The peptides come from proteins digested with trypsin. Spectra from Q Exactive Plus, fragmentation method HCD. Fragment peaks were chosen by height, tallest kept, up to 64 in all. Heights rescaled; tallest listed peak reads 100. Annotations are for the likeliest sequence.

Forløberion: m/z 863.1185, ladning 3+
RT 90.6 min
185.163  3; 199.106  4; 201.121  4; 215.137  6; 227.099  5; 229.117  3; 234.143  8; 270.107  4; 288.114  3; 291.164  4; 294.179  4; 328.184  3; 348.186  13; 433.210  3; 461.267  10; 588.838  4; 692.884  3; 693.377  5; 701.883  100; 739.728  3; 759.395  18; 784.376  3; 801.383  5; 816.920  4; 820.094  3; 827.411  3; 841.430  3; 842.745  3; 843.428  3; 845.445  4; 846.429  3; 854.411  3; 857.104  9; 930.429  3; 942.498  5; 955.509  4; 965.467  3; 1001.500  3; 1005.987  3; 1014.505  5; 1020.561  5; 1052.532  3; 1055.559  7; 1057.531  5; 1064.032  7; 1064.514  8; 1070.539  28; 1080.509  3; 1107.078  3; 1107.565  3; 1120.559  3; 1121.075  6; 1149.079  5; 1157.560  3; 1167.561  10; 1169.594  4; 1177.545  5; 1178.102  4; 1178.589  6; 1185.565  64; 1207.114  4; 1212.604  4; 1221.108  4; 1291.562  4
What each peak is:
y2+	234.143
y3+	291.164
y4+	348.186
y5+	461.267
y10+	1020.561
y11++	588.838
y13++	701.883
y14++	759.395
y15++	816.920
y23+++	820.094
b9+	955.509
b10+	1070.539
b11+	1185.565
b14++	784.376
b18++	1014.505
b19++	1064.032
b20++	1120.559
b21++	1149.079
b23++	1221.108
y13-H2O++	692.884
y13-NH3++	693.377
b10-H2O+	1052.532
b11-H2O+	1167.561
b18-NH3++	1005.987
b23-NH3++	1212.604
a2+	215.137
parent-H2O+++	857.104
internal PE-CO	199.106
internal SL	201.121
internal PE	227.099
Proposed peptide: EIESLGRAVN[Deamidated]N[Deamidated]PERPYTVVLGGSK 90%
PTMs: deamidation on N10 and deamidation on N11 | Monoisotopic mass: 2586.3289 Da | Mass error: +1.8 ppm | Matched intensity: 73% | Neutral mass: 2586.334 Da